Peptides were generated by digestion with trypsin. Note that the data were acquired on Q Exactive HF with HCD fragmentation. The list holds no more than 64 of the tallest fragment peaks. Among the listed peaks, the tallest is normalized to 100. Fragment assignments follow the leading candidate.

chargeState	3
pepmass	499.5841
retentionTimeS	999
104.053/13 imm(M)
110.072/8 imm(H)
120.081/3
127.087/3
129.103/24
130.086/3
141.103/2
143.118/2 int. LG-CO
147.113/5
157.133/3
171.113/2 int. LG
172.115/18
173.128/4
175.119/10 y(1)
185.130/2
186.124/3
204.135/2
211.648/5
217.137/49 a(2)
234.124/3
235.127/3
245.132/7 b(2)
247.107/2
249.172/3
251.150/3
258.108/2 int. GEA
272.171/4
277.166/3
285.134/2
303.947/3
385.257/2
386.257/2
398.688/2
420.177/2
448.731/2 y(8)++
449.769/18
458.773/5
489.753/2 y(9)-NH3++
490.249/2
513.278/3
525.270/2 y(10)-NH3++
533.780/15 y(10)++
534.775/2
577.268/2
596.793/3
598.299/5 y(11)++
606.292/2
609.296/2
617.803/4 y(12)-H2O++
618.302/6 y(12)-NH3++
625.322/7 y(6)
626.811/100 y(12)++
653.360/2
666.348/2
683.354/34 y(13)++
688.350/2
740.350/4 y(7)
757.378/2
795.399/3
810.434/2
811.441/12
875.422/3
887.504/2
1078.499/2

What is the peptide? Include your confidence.
MLGEAVRDGGQHAR
Confidence: 0.99

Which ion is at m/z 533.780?
mz=533.780; ion=y(10)++; description=the last 10 residues (AVRDGGQHAR), charge 2+

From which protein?
Ryanodine receptor 1 (Ryr1, E9PZQ0), residues 1816 to 1829.

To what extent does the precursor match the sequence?
Calc. m/z 499.5844, error -0.6 ppm.